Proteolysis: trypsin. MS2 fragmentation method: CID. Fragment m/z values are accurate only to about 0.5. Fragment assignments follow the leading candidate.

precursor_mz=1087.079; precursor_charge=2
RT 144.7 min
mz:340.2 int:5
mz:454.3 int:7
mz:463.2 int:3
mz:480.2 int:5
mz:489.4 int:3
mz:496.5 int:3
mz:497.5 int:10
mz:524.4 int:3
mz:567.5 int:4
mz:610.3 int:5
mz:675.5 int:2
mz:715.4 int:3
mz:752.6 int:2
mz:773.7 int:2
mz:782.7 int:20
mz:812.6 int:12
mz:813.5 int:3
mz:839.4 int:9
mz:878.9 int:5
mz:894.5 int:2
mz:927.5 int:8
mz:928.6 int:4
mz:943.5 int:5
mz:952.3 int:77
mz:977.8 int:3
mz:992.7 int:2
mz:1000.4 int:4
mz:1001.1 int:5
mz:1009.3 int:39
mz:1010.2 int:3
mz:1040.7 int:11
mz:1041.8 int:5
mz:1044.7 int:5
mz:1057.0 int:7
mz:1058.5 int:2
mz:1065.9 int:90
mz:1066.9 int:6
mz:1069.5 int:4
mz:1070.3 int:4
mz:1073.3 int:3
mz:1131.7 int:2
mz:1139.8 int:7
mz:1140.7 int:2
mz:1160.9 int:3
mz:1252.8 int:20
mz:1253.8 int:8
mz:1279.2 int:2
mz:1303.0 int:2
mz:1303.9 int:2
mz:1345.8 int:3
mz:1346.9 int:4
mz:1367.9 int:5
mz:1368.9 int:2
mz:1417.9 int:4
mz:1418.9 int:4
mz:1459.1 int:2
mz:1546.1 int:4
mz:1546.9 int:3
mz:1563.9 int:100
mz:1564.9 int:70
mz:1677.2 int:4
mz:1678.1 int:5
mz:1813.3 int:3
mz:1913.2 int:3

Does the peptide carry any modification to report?
Yes, the peptide carries carbamylation on the N-terminus.

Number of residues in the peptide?
Residues: 19.

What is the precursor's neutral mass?
2172.143 Da; that is (m/z − 1.00728) times 2.

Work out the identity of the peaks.
1563.9: y14
952.3: y17^2
1564.9: y14 iso1
1009.3: y18^2
1252.8: y11
782.7: y14^2
812.6: y7
1040.7: y9
497.5: b4
839.4: y15^2
927.5: y8
1253.8: y11 iso1
1139.8: y10
610.3: b5
340.2: a3
480.2: b4-NH3
1367.9: y12
1041.8: y9 iso1
1546.1: y14-H2O
1677.2: y15
928.6: y8 iso1
489.4: y4
813.5: y7 iso1
1368.9: y12 iso1
1140.7: y10 iso1
675.5: y6

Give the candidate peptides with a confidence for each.
(carb)-INPEIPVDLVIDHSVQVDK
Confidence: high
Alternatives: nothing close